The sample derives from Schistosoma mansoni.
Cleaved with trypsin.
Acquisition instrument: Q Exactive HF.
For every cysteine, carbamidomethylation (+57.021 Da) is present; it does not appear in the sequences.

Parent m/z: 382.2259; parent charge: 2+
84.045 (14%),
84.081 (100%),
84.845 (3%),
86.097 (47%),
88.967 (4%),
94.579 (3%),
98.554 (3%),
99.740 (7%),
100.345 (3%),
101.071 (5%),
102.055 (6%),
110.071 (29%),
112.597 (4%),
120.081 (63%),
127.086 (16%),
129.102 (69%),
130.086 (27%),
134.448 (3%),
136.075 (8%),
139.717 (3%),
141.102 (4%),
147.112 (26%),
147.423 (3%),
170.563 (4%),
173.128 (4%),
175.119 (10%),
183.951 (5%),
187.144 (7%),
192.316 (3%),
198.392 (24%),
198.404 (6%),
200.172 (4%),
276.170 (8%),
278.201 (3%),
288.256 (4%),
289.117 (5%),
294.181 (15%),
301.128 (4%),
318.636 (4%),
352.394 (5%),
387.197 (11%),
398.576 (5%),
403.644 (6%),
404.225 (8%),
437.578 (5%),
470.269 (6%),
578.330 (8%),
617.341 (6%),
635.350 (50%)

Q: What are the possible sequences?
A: KGAGGVFK
Posterior probability: 95%

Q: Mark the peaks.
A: y_1 at 147.112; y_2 at 294.181; y_6 at 578.330; y_7 at 635.350; b_6 at 470.269; b_7 at 617.341; y_1-H2O at 129.102; y_1-NH3 at 130.086; y_2-H2O at 276.170; Imm-K-NH3 at 84.081; Imm-F at 120.081

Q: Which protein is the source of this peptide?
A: Large ribosomal subunit protein uL2 (G4LY29), residues 10 to 17.

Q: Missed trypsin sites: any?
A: 1 (after K1).

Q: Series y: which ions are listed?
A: y1, y2, y6 and y7.

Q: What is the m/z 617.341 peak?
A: The peak at m/z 617.341 comes from b_7, that is, the first 7 residues (KGAGGVF), charge 1+.